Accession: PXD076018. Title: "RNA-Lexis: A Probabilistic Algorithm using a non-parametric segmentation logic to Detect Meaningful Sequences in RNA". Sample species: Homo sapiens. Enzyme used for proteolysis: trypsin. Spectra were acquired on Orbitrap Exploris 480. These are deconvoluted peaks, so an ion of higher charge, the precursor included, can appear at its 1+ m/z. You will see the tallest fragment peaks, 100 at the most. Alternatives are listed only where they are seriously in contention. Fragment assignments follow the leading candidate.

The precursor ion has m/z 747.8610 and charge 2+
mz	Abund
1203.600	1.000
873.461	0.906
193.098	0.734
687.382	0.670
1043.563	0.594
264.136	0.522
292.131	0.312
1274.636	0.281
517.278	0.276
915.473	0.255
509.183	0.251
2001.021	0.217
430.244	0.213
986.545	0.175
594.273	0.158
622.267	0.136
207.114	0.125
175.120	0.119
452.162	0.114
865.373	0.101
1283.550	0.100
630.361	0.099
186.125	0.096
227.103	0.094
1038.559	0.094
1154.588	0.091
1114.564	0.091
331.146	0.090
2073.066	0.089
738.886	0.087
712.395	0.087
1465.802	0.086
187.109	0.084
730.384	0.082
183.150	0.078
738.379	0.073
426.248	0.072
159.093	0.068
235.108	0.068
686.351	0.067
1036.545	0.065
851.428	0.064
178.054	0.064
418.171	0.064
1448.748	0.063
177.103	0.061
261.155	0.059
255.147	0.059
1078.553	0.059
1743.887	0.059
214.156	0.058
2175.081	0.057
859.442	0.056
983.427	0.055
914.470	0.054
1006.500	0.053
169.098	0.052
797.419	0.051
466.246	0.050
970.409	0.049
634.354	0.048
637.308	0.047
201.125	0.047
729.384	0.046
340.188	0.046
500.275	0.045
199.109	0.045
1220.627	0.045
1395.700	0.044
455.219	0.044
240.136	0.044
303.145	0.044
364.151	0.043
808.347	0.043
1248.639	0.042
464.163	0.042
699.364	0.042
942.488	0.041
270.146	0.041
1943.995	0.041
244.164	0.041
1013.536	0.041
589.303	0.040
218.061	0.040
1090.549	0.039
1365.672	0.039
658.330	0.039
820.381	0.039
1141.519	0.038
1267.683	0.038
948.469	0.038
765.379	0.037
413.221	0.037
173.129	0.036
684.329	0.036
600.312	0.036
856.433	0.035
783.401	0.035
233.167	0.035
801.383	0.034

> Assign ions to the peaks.
175.120 [y1 +R], 430.244 [y4 +PAS], 517.278 [y5 +S], 630.361 [y6 +L], 687.382 [y7 +G], 873.461 [y8 +W], 986.545 [y9 +L], 1043.563 [y10 +G], 1203.600 [y11 +C(cam)], 1274.636 [y12 +A], 292.131 [b2 +(cam)-YA], 452.162 [b3 +C(cam)], 509.183 [b4 +G], 622.267 [b5 +L], 808.347 [b6 +W], 865.373 [b7 +G], 413.221 [y4-17], 856.433 [y8-17], 193.098 [a1], 264.136 [a2], 594.273 [a5], 169.098 [internal PA], 173.129 [internal LS-28], 201.125 [internal LS], 218.061 [internal C(cam)G], 331.146 [internal C(cam)GL], 159.093 [Imm-W]

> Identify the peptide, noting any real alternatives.
1) (cam)-YAC(cam)GLWGLSPASR 85%

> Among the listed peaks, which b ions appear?
b2, b3, b4, b5, b6 and b7.

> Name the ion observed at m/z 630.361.
Ion: y6. m/z: 630.361. Corresponds to the last 6 residues (LSPASR), charge 1+.